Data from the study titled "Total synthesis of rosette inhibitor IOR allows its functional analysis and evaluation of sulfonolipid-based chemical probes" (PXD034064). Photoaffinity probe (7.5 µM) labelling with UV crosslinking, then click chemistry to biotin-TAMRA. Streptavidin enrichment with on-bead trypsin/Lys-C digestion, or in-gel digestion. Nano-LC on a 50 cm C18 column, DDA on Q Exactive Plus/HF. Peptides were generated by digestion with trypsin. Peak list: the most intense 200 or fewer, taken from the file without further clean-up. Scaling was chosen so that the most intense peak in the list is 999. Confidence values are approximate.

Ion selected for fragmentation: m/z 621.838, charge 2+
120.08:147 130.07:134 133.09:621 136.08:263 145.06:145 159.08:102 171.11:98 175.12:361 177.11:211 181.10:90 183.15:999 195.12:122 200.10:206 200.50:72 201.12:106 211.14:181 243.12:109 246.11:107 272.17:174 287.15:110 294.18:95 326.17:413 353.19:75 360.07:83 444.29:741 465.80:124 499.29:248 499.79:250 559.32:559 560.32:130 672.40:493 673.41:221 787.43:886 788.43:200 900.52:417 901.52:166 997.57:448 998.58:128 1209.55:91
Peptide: SGTPLDLN[Deamidated]GLVR
Estimated probability: 0.99
Modified residues: deamidation on N8
Chemical formula: C53H91N15O19
Theoretical neutral mass: 1241.6616 Da
Matched intensity: 71%
Protein match: Dynein heavy chain, cytoplasmic (PTSG_05192, F2UAS2)
Species: Salpingoeca rosetta
Fragment matches: 145.06: b(2); 159.08: GT internal; 171.11: GL internal; 175.12: y(1); 183.15: PL-CO internal; 211.14: PL internal; 246.11: b(3); 326.17: PLD internal; 444.29: y(4); 499.29: y(9)++; 499.79: y(9)++ iso1; 559.32: y(5); 672.40: y(6); 673.41: y(6) iso1; 787.43: y(7); 788.43: y(7) iso1; 900.52: y(8); 901.52: y(8) iso1; 997.57: y(9); 998.58: y(9) iso1